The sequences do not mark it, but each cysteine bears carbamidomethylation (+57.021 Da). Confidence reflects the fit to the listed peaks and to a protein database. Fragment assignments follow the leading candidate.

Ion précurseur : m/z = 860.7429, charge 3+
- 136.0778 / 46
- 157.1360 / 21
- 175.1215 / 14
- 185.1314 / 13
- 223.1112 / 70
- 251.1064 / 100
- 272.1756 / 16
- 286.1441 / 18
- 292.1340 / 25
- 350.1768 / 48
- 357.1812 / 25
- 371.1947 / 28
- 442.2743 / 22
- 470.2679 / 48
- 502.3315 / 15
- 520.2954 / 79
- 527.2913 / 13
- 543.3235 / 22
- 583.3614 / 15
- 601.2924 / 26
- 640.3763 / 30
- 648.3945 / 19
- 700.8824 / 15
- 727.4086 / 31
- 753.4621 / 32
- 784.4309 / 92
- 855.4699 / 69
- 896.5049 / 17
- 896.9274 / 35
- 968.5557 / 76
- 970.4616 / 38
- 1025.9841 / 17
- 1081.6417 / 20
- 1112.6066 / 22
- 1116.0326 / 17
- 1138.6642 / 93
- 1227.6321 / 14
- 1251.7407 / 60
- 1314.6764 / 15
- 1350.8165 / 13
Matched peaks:
  175.1215 y1
  520.2954 y4
  648.3945 y5
  1112.6066 y9
  1227.6321 y10
  1314.6764 y11
  896.9274 y15++
  970.4616 y16++
  1116.0326 y18++
  251.1064 b2
  350.1768 b3
  1025.9841 y17-NH3++
  223.1112 a2
  136.0778 imm. Y
Rank 1: SYVYQFGYEESN(deam)GYMLKPFTR (0.98)
Modified residues: deamidation on N12
Theoretical neutral mass: 2579.1679 Da
Precursor mass error: +15.1 ppm
Intensity explained: 38%
Measured neutral mass: 2579.207 Da
Residues the ladder does not order: S1-Y2, Y4-Q5, G7-E10, G13-L16, P18-T20

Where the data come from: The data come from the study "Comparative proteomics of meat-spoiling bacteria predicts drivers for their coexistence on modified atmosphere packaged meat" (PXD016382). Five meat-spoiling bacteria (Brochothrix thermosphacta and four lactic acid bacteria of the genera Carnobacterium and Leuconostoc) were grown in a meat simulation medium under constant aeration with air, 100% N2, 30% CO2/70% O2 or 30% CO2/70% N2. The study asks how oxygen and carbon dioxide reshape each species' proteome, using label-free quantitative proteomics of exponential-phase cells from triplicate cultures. Recorded for this sample: material: bacterial cells; medium: meat simulation medium; time: exponential growth phase. The protein sample was treated with trypsin for digestion. Instrument used: Q Exactive HF-X. Fragmentation used: HCD.